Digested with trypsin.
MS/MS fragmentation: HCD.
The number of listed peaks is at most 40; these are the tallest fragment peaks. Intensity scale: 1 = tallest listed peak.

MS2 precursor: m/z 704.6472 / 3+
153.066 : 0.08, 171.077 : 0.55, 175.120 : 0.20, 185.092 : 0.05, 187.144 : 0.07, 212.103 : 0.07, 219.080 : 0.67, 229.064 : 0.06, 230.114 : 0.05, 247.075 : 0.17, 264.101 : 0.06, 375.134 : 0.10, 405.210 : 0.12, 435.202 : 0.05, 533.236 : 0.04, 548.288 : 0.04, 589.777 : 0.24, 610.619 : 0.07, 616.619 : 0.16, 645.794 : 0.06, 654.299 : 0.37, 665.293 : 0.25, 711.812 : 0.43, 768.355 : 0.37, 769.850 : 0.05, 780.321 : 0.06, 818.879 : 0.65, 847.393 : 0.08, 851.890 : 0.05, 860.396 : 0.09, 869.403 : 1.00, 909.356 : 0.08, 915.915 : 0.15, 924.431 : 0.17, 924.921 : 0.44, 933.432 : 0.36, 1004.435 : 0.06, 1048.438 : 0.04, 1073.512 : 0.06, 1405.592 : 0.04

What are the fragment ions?
y1	175.120
y3	405.210
y5	665.293
y6	780.321
y7	909.356
y8(2+)	533.236
y9(2+)	589.777
y10(2+)	654.299
y11(2+)	711.812
y12(2+)	768.355
y13(2+)	818.879
y14(2+)	869.403
y15(2+)	933.432
b2	247.075
b3	375.134
y8-17	1048.438
y11-17	1405.592
y14-18(2+)	860.396
y15-18(2+)	924.431
y15-17(2+)	924.921
b2-18	229.064
a2	219.080
int. QT-18	212.103
int. QT	230.114

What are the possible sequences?
* DMQTTIDELREDMETER: 0.99